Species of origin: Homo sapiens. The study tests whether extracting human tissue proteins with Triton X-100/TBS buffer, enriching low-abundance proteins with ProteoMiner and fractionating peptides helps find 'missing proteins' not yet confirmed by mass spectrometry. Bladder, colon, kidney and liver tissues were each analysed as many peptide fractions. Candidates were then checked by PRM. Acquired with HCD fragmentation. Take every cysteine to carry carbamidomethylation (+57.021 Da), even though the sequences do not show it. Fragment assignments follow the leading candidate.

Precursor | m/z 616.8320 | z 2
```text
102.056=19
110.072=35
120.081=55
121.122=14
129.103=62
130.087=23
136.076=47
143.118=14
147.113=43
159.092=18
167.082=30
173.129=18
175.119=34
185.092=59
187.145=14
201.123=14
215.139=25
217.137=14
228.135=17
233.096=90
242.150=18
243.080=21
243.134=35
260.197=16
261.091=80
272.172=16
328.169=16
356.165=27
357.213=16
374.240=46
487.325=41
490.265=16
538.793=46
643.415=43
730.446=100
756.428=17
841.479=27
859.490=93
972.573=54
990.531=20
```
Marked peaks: 147.113 is y1, 260.197 is y2, 374.240 is y3, 487.325 is y4, 643.415 is y6, 730.446 is y7, 859.490 is y8, 972.573 is y9, 261.091 is b2, 129.103 is y1-H2O, 130.087 is y1-NH3, 357.213 is y3-NH3, 841.479 is y8-H2O, 243.080 is b2-H2O, 356.165 is b3-H2O, 102.056 is a1, 233.096 is a2, 215.139 is internal IE-CO, 228.135 is internal IN, 243.134 is internal IE
Sequence: EMIESGVINLK, probability 99%
Mods: none | Elemental formula: C53H93N13O18S | Monoisotopic mass: 1231.6482 Da | Precursor error: +1.0 ppm | Source protein: ATP synthase F(1) complex subunit beta, mitochondrial (ATP5F1B, P06576) | Location: 249-259 | Species: Homo sapiens | Neutral mass: 1231.649 Da | Order taken from the database: E1-M2, G6-V7